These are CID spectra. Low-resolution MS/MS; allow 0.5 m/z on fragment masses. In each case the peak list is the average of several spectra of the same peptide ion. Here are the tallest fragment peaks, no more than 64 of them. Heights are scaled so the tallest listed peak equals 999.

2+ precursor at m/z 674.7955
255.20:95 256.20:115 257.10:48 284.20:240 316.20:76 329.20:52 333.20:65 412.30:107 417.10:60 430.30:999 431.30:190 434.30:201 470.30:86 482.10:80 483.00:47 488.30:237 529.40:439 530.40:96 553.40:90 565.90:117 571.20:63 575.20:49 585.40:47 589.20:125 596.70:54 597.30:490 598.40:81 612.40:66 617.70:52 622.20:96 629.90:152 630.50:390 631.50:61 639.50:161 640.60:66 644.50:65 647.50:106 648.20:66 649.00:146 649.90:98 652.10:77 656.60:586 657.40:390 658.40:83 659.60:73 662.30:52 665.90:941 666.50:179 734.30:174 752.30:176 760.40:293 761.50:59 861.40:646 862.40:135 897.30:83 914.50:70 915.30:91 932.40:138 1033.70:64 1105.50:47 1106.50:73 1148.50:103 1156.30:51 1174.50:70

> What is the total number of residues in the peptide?
A total of 11 residues.

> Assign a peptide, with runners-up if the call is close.
AEDTATYYC(+57.02)VR
Confidence: very strong

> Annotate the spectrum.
{"y2-H2O": 256.20, "b3": 316.20, "b4": 417.10, "y3": 434.30, "b5": 488.30, "y9-H2O^2": 565.90, "b6-H2O": 571.20, "b6": 589.20, "y4": 597.30, "y4 isotope": 598.40, "y10-H2O^2": 630.50, "y10^2": 639.50, "precursor-H2O^2": 665.90, "b7-H2O": 734.30, "b7": 752.30, "y5": 760.40, "y5 isotope": 761.50, "y6": 861.40, "y6 isotope": 862.40, "b8-H2O": 897.30, "y7-H2O": 914.50, "b8": 915.30, "y7": 932.40, "y9": 1148.50, "b10": 1174.50}

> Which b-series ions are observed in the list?
b3, b4, b5, b6, b7, b8 and b10.